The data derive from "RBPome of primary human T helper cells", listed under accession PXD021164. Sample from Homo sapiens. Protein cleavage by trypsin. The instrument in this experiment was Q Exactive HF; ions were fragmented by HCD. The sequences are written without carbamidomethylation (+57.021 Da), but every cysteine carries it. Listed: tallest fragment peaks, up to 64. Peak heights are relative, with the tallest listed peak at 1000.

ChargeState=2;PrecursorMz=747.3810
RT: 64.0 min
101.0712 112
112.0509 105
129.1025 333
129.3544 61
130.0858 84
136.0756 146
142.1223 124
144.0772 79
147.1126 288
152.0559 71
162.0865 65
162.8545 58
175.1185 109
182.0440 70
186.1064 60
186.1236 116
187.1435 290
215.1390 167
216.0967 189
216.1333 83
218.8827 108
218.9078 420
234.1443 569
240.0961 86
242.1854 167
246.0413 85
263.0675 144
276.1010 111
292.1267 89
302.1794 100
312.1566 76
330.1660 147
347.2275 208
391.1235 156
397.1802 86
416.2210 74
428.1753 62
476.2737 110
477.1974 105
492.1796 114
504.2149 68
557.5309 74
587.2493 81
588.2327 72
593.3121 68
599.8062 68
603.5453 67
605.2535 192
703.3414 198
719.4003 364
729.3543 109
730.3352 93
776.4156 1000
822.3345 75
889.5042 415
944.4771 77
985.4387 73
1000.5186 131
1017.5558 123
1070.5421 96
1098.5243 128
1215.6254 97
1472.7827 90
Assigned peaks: {"147.1126": "y1 +K", "234.1443": "y2 +S", "347.2275": "y3 +I", "476.2737": "y4 +E", "719.4003": "y7 +GSV", "776.4156": "y8 +G", "889.5042": "y9 +L", "1017.5558": "y10 +Q", "215.1390": "b2 +IT", "330.1660": "b3 +D", "477.1974": "b4 +M(+15.99)", "605.2535": "b5 +Q", "129.1025": "y1-H2O", "130.0858": "y1-NH3", "216.1333": "y2-H2O", "1000.5186": "y10-NH3", "1215.6254": "y12-CH4SO", "312.1566": "b3-H2O", "587.2493": "b5-H2O", "588.2327": "b5-NH3", "187.1435": "a2", "263.0675": "int(DM(+15.99))", "276.1010": "int(M(+15.99)Q)", "504.2149": "int(DM(+15.99)QL)", "101.0712": "imm(Q)"}
Plausible peptides:
1) ITDM(+15.99)QLGGSVEISK	99%
PTMs: oxidation on M4 | Chemical formula: C62H108N16O24S | Mass error: +2.1 ppm | Explained intensity: 57% | Cleavages seen: 10 of 13 | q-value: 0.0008 | Neutral mass: 1492.747 Da | Order taken from the database: I1-T2, G8-V10